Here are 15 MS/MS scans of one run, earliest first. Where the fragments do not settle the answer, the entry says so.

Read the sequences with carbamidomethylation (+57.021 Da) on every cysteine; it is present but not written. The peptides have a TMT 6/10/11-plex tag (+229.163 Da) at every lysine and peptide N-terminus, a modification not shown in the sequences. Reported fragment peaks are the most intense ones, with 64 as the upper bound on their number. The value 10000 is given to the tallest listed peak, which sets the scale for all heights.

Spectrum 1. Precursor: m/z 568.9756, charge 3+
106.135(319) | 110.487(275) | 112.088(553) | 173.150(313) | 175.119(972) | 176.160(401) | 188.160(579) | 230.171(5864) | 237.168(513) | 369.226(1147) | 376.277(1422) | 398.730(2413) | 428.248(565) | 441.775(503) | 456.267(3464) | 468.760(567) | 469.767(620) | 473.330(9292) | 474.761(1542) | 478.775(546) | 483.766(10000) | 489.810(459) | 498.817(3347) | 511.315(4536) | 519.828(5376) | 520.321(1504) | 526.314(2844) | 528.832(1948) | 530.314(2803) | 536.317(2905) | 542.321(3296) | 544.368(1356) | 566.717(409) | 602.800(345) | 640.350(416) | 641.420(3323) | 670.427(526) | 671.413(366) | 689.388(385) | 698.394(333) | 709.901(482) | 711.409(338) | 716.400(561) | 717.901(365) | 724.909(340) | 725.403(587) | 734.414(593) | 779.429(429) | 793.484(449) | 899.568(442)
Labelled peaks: y1 +K at 376.277, y2 +P at 473.330, y2^2 at 237.168, y3 +A at 544.368, y4 +P at 641.420, b2 +PE at 456.267, b4 +PS at 640.350, b5^2 +R at 398.730, b5-NH3 at 779.429, b7-H3PO4^2 at 483.766, p-H3PO4^3 at 536.317, immonium R-NH3 at 112.088, tag ion at 230.171
Proposed sequence: PEPSRST[+79.9663]PAPK - 80% or PEPSRS[+79.9663]TPAPK - 15%
The doubt is over which residue is modified.

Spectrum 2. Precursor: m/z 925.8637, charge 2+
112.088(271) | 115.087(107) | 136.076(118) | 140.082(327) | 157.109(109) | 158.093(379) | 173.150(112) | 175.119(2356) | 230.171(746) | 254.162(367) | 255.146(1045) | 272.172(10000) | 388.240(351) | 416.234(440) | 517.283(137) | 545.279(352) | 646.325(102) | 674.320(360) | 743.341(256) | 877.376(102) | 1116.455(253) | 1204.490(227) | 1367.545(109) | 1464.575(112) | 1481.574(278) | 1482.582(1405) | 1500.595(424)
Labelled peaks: y1 +R at 175.119, y2 +P at 272.172, b2 +GE at 416.234, b3 +E at 545.279, b4 +E at 674.320, y1-H2O at 157.109, y1-NH3 at 158.093, y2-H2O at 254.162, y2-NH3 at 255.146, b5-H3PO4 at 743.341, b8-H3PO4 at 1116.455, b11-H3PO4 at 1481.574, a2 at 388.240, a3 at 517.283, a4 at 646.325, immonium R-NH3 at 112.088, immonium Y at 136.076, tag ion at 230.171
Proposed sequence: GEEES[+79.9663]EEDSYDPR - 95% or GEEESEEDS[+79.9663]YDPR - 5%
The doubt is over which residue is modified.

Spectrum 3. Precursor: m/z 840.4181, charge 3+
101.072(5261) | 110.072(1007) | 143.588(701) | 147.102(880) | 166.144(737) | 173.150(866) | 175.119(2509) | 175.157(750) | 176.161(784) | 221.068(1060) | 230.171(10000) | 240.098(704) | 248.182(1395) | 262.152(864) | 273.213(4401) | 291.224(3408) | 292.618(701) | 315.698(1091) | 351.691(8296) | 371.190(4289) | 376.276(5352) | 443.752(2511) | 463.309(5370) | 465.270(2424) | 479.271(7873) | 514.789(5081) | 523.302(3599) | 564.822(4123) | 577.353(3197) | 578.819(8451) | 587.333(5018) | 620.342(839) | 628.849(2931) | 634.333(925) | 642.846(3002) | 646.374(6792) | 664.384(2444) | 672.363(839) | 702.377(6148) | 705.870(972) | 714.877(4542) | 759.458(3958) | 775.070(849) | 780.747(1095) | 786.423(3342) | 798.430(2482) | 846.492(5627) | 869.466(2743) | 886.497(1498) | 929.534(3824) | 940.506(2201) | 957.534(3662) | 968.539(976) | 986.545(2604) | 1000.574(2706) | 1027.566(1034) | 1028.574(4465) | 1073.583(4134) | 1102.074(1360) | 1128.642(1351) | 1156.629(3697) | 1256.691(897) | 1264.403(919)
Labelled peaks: y1 +K at 376.276, y2 +S at 463.309, y3 +N at 577.353, b4 at 702.377, b4^2 at 351.691, b6 +IA at 886.497, b6^2 at 443.752, b7 +A at 957.534, b7^2 at 479.271, b8 +A at 1028.574, b8^2 at 514.789, b9 +Q at 1156.629, b9^2 at 578.819, b10^2 +Q at 642.846, b12^2 +SG at 714.877, y4-H3PO4 at 646.374, y5-H3PO4 at 759.458, y6-H3PO4 at 846.492, b5-NH3 at 798.430, b6-NH3 at 869.466, b7-NH3 at 940.506, b10-NH3^2 at 634.333, b12-H2O^2 at 705.870, a7 at 929.534, a8 at 1000.574, a9 at 1128.642, immonium Q at 101.072, tag ion at 230.171
Proposed sequence: NRSDIAAAQQSGM[+15.9949]SLS[+79.9663]NSK - 90% or NRSDIAAAQQSGM[+15.9949]S[+79.9663]LSNSK - 5%
The doubt is over which residue is modified.

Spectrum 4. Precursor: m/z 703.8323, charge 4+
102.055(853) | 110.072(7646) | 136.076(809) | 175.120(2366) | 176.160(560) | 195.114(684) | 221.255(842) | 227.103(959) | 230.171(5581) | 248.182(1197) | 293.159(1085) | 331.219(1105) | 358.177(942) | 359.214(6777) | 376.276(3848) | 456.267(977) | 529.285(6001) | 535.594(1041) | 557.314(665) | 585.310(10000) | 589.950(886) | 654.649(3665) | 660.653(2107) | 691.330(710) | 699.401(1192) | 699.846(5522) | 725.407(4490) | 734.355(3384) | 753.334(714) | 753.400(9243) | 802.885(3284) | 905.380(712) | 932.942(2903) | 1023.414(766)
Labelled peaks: y1 +K at 376.276, y4 +HAD at 699.401, y7^2 +SRD at 529.285, y10^2 +PED at 699.846, b1 +E at 359.214, b2 +P at 456.267, b3 +E at 585.310, b5 +PA at 753.400, y10-NH3^2 at 691.330, y11-H3PO4^2 at 734.355, y12-H3PO4^2 at 802.885, y14-H3PO4^2 at 932.942, a1 at 331.219, a3 at 557.314, a5 at 725.407, internal PP at 195.114, internal PE at 227.103, internal PPY at 358.177, immonium E at 102.055, immonium H at 110.072, immonium Y at 136.076, tag ion at 230.171
Proposed sequence: EPEPAPPYHS[+79.9663]PEDSRDHADK - 99%

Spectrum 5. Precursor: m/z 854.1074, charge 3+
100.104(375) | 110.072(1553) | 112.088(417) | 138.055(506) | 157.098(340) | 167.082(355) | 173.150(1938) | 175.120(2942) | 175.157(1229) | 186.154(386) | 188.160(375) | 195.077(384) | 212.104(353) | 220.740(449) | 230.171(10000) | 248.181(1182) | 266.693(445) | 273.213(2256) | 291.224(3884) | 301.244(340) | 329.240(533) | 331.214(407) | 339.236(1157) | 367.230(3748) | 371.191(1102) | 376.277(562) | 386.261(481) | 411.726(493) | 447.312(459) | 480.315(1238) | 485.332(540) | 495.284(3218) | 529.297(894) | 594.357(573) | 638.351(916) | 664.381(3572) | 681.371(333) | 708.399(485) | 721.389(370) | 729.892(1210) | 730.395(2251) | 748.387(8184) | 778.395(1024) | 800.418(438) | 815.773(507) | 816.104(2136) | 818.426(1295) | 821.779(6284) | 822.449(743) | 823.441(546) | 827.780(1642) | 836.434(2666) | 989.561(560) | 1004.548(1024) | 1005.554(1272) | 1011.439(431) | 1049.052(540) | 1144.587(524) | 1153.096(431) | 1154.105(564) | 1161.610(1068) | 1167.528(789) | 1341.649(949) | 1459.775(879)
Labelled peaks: y1 +R at 175.120, y2^2 +K at 266.693, y3^2 +E at 331.214, y6 +AQE at 989.561, y6^2 at 495.284, y8 +GD at 1161.610, y10^2 +SL at 681.371, y11^2 +P at 729.892, b1 +H at 367.230, b2 +I at 480.315, b3 +N at 594.357, b4 +N at 708.399, b5 +N at 822.449, b5^2 at 411.726, y8-NH3 at 1144.587, b7-H3PO4 at 1004.548, a1 at 339.236, immonium H at 110.072, immonium R-NH3 at 112.088, tag ion at 230.171, b7-H3PO4+i at 1005.554
Proposed sequence: HINNNLS[+79.9663]PSLGDAQEEKR - 99%

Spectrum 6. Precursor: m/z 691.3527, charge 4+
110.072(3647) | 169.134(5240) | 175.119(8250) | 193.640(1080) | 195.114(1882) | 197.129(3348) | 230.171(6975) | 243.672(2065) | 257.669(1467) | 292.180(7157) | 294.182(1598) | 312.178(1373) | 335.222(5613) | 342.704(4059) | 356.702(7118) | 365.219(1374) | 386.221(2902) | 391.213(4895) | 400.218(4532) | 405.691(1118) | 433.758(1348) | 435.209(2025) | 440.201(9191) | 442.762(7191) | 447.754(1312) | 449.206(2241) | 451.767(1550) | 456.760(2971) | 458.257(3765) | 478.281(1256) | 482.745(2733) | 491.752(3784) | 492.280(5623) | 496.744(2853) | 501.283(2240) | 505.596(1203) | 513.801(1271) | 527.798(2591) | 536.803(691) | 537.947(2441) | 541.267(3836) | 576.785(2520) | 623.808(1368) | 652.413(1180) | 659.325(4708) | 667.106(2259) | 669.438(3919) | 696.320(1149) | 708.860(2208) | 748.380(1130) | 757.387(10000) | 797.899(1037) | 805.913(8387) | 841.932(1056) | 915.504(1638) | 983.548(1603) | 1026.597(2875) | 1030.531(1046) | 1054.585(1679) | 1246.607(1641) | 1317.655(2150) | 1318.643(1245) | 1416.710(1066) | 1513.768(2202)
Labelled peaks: y1 +R at 175.119, y2 +H at 312.178, y3 +K at 669.438, y3^2 at 335.222, y5 +MD at 915.504, y5^2 at 458.257, y6 +D at 1030.531, y8 +SE at 1246.607, y8^2 at 623.808, y9 +A at 1317.655, y9^2 at 659.325, y10 +V at 1416.710, y10^2 at 708.860, y11 +P at 1513.768, y11^2 at 757.387, y12^2 +P at 805.913, b1^2 +R at 193.640, b2^2 +Q at 257.669, b4^2 +S[+79.9663]E at 405.691, b5^2 +S at 449.206, b7^2 +IA at 541.267, b8^2 +A at 576.785, y3-NH3 at 652.413, y11-H2O^2 at 748.380, b3-H3PO4^2 at 292.180, b4-H3PO4^2 at 356.702, b5-H3PO4^2 at 400.218, b5-H2O^2 at 440.201, b6-H3PO4^2 at 456.760, b6-H2O^2 at 496.744, b7-H3PO4 at 983.548, b7-H3PO4^2 at 492.280, b8-H3PO4 at 1054.585, b8-H3PO4^2 at 527.798, internal PV-CO at 169.134, internal PP at 195.114, internal PV at 197.129, internal PPV at 294.182, internal APPV at 365.219, immonium H at 110.072, tag ion at 230.171
Proposed sequence: RQS[+79.9663]ESIAAPPVASEDMDKHR - 99%

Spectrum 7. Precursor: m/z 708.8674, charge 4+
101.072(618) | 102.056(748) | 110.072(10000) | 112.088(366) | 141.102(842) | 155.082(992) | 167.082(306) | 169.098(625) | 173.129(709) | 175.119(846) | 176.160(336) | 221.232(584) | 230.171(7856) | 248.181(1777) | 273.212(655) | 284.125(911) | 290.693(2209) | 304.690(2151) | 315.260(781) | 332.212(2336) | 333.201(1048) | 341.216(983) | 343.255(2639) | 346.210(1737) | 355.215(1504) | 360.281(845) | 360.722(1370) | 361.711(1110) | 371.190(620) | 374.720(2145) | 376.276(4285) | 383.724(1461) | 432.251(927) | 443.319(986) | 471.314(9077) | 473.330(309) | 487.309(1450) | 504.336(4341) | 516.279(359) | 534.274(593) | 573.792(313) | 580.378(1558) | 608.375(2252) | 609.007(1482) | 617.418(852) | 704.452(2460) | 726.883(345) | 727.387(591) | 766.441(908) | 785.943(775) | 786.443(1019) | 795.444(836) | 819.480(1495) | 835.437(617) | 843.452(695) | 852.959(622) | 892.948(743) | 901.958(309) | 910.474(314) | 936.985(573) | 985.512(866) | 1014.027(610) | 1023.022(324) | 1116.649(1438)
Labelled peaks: y1 +K at 376.276, y2 +Q at 504.336, y3 +I at 617.418, y4 +S at 704.452, y5 +D at 819.480, y8 +PSI at 1116.649, b1 +L at 343.255, b2 +Q at 471.314, b3 +H at 608.375, b3^2 at 304.690, b4^2 +T at 355.215, b5 +G at 766.441, b5^2 at 383.724, b6^2 +P at 432.251, y2-NH3 at 487.309, y13-H3PO4^2 at 785.943, y14-H3PO4^2 at 843.452, b4-H2O^2 at 346.210, b5-H2O^2 at 374.720, b8-H2O^2 at 516.279, b9-H2O^2 at 573.792, b16-H3PO4^2 at 901.958, a1 at 315.260, a2 at 443.319, a3 at 580.378, internal PA-CO at 141.102, internal GP at 155.082, internal PA at 169.098, internal PAD at 284.125, immonium Q at 101.072, immonium H at 110.072, immonium R-NH3 at 112.088, tag ion at 230.171, y13-H3PO4^2+i at 786.443
Proposed sequence: LQHTGPADDGATRS[+79.9663]PSIDSIQK - 85% or LQHTGPADDGAT[+79.9663]RSPSIDSIQK - 10%
The doubt is over which residue is modified.

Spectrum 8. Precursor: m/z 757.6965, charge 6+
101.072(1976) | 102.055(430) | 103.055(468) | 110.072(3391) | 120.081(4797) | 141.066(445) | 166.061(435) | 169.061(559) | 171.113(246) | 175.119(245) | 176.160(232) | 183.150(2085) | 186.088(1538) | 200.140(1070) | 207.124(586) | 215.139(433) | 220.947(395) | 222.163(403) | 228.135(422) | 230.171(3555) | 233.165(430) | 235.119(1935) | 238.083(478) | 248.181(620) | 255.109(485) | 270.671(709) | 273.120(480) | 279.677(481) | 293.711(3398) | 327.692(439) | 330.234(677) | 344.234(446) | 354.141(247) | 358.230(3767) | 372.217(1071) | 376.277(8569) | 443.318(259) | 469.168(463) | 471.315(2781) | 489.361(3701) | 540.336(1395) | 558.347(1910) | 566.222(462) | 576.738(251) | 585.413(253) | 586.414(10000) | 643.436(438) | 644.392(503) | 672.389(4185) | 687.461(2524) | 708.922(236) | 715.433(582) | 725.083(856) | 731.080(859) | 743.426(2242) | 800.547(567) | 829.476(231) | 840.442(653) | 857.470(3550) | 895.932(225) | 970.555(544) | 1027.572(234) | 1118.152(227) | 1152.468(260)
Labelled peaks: y1 +K at 376.277, y2 +I at 489.361, y3 +P at 586.414, y3^2 at 293.711, y4 +T at 687.461, y4^2 at 344.234, y5 +L at 800.547, b1 +Q at 358.230, b2 +L at 471.315, b3 +S at 558.347, b4 +N at 672.389, b5 +A at 743.426, b6 +N at 857.470, b7 +I at 970.555, b8 +G at 1027.572, b3-H2O at 540.336, b6-NH3 at 840.442, a1 at 330.234, a2 at 443.318, a4 at 644.392, a5 at 715.433, a6 at 829.476, internal IG at 171.113, internal NA at 186.088, internal NI-CO at 200.140, internal PH-CO at 207.124, internal LT at 215.139, internal NI at 228.135, internal PH at 235.119, internal SNA-H2O at 255.109, internal SNA at 273.120, internal HTD at 354.141, internal HTDD at 469.168, internal PHTDD at 566.222, immonium Q at 101.072, immonium E at 102.055, immonium H at 110.072, immonium F at 120.081, tag ion at 230.171
Proposed sequence: QLSNANIGQS[+79.9663]PHTDDHSDTDHEEDRDNQQFLTPIK - 65% or QLSNANIGQSPHTDDHS[+79.9663]DTDHEEDRDNQQFLTPIK - 10% or QLSNANIGQSPHTDDHSDT[+79.9663]DHEEDRDNQQFLTPIK - 5% or QLSNANIGQSPHT[+79.9663]DDHSDTDHEEDRDNQQFLTPIK - 5%
The doubt is over which residue is modified.

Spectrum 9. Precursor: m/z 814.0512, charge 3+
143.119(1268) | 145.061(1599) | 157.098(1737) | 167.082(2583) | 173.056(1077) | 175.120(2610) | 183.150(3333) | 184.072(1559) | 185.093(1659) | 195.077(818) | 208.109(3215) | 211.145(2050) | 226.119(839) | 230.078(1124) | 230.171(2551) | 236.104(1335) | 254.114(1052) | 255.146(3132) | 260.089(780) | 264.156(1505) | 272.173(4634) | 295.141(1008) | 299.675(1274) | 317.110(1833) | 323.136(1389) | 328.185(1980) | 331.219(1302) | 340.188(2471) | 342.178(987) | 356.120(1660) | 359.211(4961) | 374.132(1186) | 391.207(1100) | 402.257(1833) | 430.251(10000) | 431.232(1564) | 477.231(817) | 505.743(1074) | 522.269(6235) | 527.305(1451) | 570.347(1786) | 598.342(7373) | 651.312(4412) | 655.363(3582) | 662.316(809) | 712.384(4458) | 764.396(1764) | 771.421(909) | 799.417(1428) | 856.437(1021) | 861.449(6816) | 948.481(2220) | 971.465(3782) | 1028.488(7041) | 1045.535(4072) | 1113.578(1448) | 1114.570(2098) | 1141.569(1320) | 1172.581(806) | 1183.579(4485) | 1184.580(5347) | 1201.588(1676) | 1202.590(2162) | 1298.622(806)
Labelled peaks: y1 +R at 175.120, y2 +P at 272.173, y4 +YS at 522.269, y5 +E at 651.312, y6 +L at 764.396, y7 +P at 861.449, y7^2 at 431.232, y8 +S at 948.481, y9 +P at 1045.535, b1 +E at 359.211, b2 +A at 430.251, b3 +P at 527.305, b4 +A at 598.342, b5 +G at 655.363, b6 +G at 712.384, b7 +S at 799.417, b8 +G at 856.437, b9 +D at 971.465, b10 +G at 1028.488, b11 +L at 1141.569, y2-NH3 at 255.146, y3-NH3 at 342.178, y11-H3PO4 at 1201.588, a1 at 331.219, a2 at 402.257, a4 at 570.347, a7 at 771.421, a11 at 1113.578, internal GS at 145.061, internal PS-CO at 157.098, internal PS-H2O at 167.082, internal GD at 173.056, internal PL-CO at 183.150, internal PS at 185.093, internal PL at 211.145, internal PAG at 226.119, internal GDG at 230.078, internal SGD at 260.089, internal GSGD at 317.110, internal PLE at 340.188, tag ion at 230.171, y11-H3PO4+i at 1202.590
Proposed sequence: EAPAGGSGDGLSS[+79.9663]PSPLEYSPR - 95%

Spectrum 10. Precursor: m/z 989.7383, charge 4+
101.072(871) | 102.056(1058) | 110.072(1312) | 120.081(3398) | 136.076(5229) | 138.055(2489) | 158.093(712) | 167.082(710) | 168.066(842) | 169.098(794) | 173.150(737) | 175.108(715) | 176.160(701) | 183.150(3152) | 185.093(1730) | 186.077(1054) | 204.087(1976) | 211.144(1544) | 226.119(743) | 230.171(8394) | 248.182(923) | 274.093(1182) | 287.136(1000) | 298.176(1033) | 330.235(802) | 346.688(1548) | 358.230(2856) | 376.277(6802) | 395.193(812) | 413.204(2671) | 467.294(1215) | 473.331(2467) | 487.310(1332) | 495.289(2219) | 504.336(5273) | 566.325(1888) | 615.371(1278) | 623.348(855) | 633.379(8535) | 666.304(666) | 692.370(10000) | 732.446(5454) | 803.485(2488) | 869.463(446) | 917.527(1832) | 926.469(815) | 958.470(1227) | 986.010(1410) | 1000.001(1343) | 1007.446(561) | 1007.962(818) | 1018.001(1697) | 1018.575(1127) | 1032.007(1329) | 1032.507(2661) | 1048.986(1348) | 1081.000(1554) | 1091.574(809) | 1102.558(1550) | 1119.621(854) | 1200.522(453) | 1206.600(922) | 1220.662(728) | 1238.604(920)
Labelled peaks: y1 +K at 376.277, y2 +Q at 504.336, y3 +E at 633.379, y4 +V at 732.446, y5 +A at 803.485, y6 +N at 917.527, y7 +T at 1018.575, y8 +T at 1119.621, y9 +T at 1220.662, y10^2 +Y at 692.370, b1 +Q at 358.230, b2 +H at 495.289, b3 +A at 566.325, b4 +G at 623.348, b9 at 1200.522, b18^2 at 1081.000, y2-NH3 at 487.310, y3-H2O at 615.371, b5-H3PO4^2 at 346.688, b9-H3PO4 at 1102.558, b17-H3PO4^2 at 958.470, b18-H3PO4^2 at 1032.007, a1 at 330.235, a2 at 467.294, internal PA at 169.098, internal PI-CO at 183.150, internal PI at 211.144, internal TNA at 287.136, internal PIS at 298.176, internal PISD at 413.204, immonium Q at 101.072, immonium E at 102.056, immonium H at 110.072, immonium F at 120.081, immonium Y at 136.076, tag ion at 230.171, b18-H3PO4^2+i at 1032.507
Proposed sequence: QHAGS[+79.9663]PPTDM[+15.9949]RPAPTSGFPISDYTTTNAVEQK - 99%

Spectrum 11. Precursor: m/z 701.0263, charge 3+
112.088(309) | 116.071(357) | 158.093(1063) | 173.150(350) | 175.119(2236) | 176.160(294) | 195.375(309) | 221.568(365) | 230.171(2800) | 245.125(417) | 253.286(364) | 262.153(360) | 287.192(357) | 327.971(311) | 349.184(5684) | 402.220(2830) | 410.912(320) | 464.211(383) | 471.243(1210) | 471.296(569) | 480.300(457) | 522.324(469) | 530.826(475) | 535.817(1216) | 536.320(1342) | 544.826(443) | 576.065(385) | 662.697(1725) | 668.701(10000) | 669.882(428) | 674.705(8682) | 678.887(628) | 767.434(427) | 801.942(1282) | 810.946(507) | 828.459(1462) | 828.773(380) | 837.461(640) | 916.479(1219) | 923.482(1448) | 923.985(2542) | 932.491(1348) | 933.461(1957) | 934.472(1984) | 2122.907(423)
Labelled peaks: y1 +R at 175.119, y2 +S at 262.153, y3 +S at 349.184, y4 +D at 464.211, y9 at 933.461, b1 +G at 287.192, b2 +D at 402.220, y1-NH3 at 158.093, y2-NH3 at 245.125, b3-H3PO4 at 471.243, b5-H3PO4^2 at 471.296, b6-H3PO4^2 at 535.817, immonium R-NH3 at 112.088, tag ion at 230.171, b6-H3PO4^2+i at 536.320, y9+i at 934.472
Proposed sequence: GDS[+79.9663]LKEPTSIADSSR - 99%

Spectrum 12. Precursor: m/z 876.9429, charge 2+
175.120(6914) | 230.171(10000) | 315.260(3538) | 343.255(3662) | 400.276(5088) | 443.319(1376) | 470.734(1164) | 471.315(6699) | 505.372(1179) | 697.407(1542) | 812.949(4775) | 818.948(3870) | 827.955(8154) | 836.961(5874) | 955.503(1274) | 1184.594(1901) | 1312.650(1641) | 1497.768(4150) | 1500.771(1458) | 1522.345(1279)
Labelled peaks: y1 +R at 175.120, b1 +L at 343.255, b2 +G at 400.276, b3 +A at 471.315, b5 +PE at 697.407, b8 +NSG at 955.503, y11-H3PO4 at 1184.594, y13-H3PO4 at 1312.650, a1 at 315.260, a3 at 443.319, p-H3PO4^2 at 827.955, tag ion at 230.171
Proposed sequence: LGAPENSGIS[+79.9663]TLER - 50% or LGAPENSGIST[+79.9663]LER - 30%
The doubt is over which residue is modified.

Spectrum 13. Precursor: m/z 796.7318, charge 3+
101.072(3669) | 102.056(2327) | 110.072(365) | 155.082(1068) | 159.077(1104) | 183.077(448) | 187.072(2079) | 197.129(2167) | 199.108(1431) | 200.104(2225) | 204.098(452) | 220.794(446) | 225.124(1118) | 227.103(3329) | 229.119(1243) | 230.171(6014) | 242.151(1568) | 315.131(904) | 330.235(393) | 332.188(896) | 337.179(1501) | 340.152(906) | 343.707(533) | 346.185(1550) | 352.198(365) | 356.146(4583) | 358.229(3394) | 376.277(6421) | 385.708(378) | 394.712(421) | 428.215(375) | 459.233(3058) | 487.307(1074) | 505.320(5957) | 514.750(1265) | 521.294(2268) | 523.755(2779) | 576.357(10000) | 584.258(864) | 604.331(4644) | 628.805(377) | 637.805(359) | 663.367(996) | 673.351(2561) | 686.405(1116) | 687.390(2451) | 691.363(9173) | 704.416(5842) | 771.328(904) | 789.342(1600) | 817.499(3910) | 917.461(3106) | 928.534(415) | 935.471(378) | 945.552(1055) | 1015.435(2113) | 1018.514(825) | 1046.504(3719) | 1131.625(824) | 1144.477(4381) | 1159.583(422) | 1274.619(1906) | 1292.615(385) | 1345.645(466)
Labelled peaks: y1 +K at 376.277, y2 +E at 505.320, y3 +A at 576.357, y4 +Q at 704.416, y5 +L at 817.499, y6 +Q at 945.552, y8 +DA at 1131.625, b1 +Q at 358.229, b2 +Y at 521.294, b4 +T[+79.9663]S at 789.342, b6 +PE at 1015.435, b7 +E at 1144.477, y2-H2O at 487.307, y4-H2O at 686.405, y4-H2O^2 at 343.707, y6-NH3 at 928.534, b3-H3PO4 at 604.331, b4-H3PO4 at 691.363, b4-H2O at 771.328, b6-H3PO4 at 917.461, b7-H3PO4 at 1046.504, b8-H3PO4 at 1159.583, b9-H3PO4 at 1274.619, b10-H3PO4 at 1345.645, a1 at 330.235, internal DA-CO at 159.077, internal DA at 187.072, internal PE-CO at 199.108, internal AQ at 200.104, internal PE at 227.103, internal ID at 229.119, internal QL at 242.151, internal DAQ at 315.131, internal PEE at 356.146, internal IDAQ at 428.215, internal PEEID at 584.258, immonium Q at 101.072, immonium E at 102.056, tag ion at 230.171
Proposed sequence: QYT[+79.9663]SPEEIDAQLQAEK - 80% or QYTS[+79.9663]PEEIDAQLQAEK - 15%
The doubt is over which residue is modified.

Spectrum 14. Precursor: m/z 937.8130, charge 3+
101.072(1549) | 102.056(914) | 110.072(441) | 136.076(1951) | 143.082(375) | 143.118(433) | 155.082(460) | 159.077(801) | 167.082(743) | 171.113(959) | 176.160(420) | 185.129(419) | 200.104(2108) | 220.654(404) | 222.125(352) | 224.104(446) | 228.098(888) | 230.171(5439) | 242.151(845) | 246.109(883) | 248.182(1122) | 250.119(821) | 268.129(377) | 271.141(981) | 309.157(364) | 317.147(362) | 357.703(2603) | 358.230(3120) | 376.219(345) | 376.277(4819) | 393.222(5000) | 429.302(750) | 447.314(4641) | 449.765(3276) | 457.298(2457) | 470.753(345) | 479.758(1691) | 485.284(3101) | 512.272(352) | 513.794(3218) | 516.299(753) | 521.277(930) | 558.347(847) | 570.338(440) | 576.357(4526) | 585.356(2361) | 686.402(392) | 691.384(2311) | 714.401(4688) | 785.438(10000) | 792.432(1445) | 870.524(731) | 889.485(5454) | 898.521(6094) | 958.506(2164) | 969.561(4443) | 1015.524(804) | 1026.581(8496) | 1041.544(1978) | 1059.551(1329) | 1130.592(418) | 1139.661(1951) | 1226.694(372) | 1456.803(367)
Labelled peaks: y1 +K at 376.277, y2 +A at 447.314, y3 +E at 576.357, y4 +D at 691.384, y5 +T at 792.432, y6 +P at 889.485, b1 +Q at 358.230, b2 +V at 457.298, b3 +Q at 585.356, b4 +E at 714.401, b5 +A at 785.438, b6 +I at 898.521, b7 +A at 969.561, b8 +G at 1026.581, b9 +I at 1139.661, b10 +S at 1226.694, y3-H2O at 558.347, y7-H3PO4 at 958.506, y7-H3PO4^2 at 479.758, y8-H3PO4 at 1059.551, y9-H3PO4 at 1130.592, a2 at 429.302, a4 at 686.402, a6 at 870.524, internal AA at 143.082, internal GI-CO at 143.118, internal SA at 159.077, internal GI at 171.113, internal AI at 185.129, internal AQ at 200.104, internal SSA-H2O at 228.098, internal IAG at 242.151, internal SSA at 246.109, internal AAQ at 271.141, internal SSAA at 317.147, immonium Q at 101.072, immonium E at 102.056, tag ion at 230.171
Proposed sequence: QVQEAIAGISSAAQATS[+79.9663]PTDEAK - 99%

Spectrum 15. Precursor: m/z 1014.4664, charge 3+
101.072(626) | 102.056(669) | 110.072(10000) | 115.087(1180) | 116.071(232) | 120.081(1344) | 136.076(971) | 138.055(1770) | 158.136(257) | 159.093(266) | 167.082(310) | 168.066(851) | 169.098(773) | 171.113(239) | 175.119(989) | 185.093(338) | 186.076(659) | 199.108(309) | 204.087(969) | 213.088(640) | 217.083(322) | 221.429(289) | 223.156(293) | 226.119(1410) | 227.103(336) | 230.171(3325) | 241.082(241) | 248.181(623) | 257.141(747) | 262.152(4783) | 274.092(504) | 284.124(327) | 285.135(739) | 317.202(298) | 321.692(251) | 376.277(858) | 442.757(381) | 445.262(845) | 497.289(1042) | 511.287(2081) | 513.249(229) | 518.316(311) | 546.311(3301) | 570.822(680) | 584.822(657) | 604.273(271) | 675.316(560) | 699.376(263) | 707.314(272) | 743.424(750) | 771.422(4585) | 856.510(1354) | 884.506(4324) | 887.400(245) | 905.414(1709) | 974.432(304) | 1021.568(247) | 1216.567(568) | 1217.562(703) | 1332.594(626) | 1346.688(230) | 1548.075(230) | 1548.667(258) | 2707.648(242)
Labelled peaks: y1 +R at 175.119, y2 +S at 262.152, y6 at 707.314, y8 +PT at 905.414, b1 +S at 317.202, b2 +Q at 445.262, b3 +T at 546.311, b5 +PQ at 771.422, b6 +L at 884.506, b7 +H at 1021.568, b7^2 at 511.287, b8^2 +F at 584.822, y8-H2O at 887.400, y9-H3PO4 at 974.432, y11-H3PO4 at 1216.567, a3 at 518.316, a5 at 743.424, a6 at 856.510, internal TP-CO at 171.113, internal TP at 199.108, internal DT at 217.083, internal PQ at 226.119, internal HF-CO at 257.141, internal HF at 285.135, internal HFLD at 513.249, immonium Q at 101.072, immonium E at 102.056, immonium H at 110.072, immonium F at 120.081, immonium W at 159.093, tag ion at 230.171, y11-H3PO4+i at 1217.562
Proposed sequence: SQTPQLHFLDTDDEIS[+79.9663]PTSWGDSR - 98%

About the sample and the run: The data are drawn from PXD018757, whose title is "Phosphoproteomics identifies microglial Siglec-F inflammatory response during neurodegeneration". Origin (species): Mus musculus. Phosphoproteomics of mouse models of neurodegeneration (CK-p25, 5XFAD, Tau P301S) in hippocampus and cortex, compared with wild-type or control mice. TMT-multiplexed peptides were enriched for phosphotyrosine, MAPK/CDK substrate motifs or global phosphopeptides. The sample: method: TMT labelled, phosphopeptide enrichment, LC-MS/MS. The digestion used trypsin. Acquired with HCD fragmentation.